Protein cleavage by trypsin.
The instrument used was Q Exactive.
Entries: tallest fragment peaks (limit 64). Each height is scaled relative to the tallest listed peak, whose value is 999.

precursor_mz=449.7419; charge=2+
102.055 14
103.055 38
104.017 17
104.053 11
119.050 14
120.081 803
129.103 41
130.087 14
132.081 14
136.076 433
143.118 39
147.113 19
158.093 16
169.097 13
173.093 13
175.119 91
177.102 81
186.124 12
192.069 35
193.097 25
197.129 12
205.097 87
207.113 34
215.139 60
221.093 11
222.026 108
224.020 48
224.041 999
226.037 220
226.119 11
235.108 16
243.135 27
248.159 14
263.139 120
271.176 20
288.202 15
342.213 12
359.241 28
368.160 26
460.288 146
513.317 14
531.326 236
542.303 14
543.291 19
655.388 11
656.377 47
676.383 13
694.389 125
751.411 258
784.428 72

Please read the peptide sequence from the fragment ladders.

The uncharged mass of the precursor at m/z 449.7419 (2+) is 897.469 Da.

The y series is read from the C-terminus and starts from water plus a proton (19.018):
y1 175.119: +156.101 = R
y2 288.202: +113.083 = L/I
y3 359.241: +71.039 = A
y4 460.288: +101.047 = T
y5 531.326: +71.038 = A
y6 694.389: +163.063 = Y
y7 751.411: +57.022 = G
Final y -> MH+: 147.07 = F

From a start of one proton (1.007), the b ions read from the N-terminal end:
b2 205.097: +204.090 = maybe F + G; order not shown
b3 368.160: +163.063 = Y

The peptide matched here is FGYATALR; its mass is calculated as 897.471 Da. The mass differences alone cannot distinguish L from I.

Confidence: 0.99
Assigned peaks:
imm F: 120.081
imm Y: 136.076
y_1-NH3: 158.093
int AT: 173.093
y_1: 175.119
a_2: 177.102
int GY-CO: 193.097
b_2: 205.097
int YA-CO: 207.113
int GY: 221.093
int YA: 235.108
y_2-NH3: 271.176
y_2: 288.202
y_3-NH3: 342.213
y_3: 359.241
b_3: 368.160
y_4: 460.288
y_5-H2O: 513.317
y_5: 531.326
y_6-H2O: 676.383
y_6: 694.389
y_7: 751.411